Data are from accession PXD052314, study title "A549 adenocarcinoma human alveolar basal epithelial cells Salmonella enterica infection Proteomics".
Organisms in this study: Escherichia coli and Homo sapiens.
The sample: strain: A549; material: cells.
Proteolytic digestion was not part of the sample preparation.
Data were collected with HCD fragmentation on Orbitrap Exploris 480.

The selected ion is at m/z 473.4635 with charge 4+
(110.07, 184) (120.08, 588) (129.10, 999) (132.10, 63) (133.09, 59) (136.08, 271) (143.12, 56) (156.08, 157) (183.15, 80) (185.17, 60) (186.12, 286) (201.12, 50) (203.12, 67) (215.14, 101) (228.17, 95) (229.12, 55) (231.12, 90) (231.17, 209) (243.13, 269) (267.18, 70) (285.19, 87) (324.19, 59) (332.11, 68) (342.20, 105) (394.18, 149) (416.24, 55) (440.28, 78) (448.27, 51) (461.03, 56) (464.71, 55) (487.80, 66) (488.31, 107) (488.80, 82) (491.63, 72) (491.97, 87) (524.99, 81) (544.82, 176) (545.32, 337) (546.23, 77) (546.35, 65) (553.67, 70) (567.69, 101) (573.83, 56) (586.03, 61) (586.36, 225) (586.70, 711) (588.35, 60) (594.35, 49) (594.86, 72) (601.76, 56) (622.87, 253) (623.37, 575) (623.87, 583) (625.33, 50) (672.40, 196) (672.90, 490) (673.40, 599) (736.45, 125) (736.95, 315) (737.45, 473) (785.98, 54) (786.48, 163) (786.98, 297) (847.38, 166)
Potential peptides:
#1 MVYMFQYDSTHGKFH, probable, 90%
PTMs: none
Molecular formula: C87H119N21O23S2
Theoretical neutral mass: 1889.8229 Da
Error: +1.0 ppm
Cleavages seen: 5 of 14
Peak annotations: 110.07 imm. H | 120.08 imm. F | 136.08 imm. Y | 156.08 y1+ | 203.12 a2+ | 231.12 b2+ | 394.18 b3+ | 464.71 y8++ | 601.76 y10-NH3++ | 625.33 y5+